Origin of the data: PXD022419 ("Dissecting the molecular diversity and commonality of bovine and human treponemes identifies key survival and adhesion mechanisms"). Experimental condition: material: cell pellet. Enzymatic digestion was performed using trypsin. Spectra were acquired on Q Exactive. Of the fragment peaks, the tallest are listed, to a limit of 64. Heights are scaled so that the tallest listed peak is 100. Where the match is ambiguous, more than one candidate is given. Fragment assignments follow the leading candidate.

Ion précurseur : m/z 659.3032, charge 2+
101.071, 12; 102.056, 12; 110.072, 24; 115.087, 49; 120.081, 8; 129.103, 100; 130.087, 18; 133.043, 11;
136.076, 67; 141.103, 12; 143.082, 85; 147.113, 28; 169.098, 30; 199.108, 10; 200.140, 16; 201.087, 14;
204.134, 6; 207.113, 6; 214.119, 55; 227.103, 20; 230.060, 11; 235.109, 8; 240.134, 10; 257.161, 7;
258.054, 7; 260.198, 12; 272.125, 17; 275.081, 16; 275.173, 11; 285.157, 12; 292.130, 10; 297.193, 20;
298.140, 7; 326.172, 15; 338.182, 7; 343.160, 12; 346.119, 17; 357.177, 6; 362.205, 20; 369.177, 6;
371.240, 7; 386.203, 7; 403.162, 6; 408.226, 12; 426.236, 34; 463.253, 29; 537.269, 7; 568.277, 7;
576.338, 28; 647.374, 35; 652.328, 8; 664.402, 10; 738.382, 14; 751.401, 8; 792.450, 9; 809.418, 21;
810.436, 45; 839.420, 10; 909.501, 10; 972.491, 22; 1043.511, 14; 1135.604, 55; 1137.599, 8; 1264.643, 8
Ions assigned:
338.182,y2
568.277,y4
738.382,y6
809.418,y7
972.491,y8
1043.511,y9
275.081,b2
346.119,b3
258.054,b2-NH3
133.043,a1
102.056,imm. E
136.076,imm. Y
Hits:
1) C[Carbamidomethyl]NAYAAVTEYR: secure
Elemental formula: C56H84N16O19S
Precursor error: +7.5 ppm
Bond coverage: 6 of 10
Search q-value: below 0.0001
Neutral mass: 1316.592 Da
Order taken from the database: C1-N2, A6-V7, T8-E9, Y10-R11
Probably mixed in: AAAAEPAKEPEVYALTSGAK (3+), giving b2 143.082, y1 147.113, b3 214.119, y3 275.173, b4 285.157, y4 362.205, y5 463.253, y6 576.338, y7 647.374, y8 810.436, y9 909.501, y11 1135.604, y12 1264.643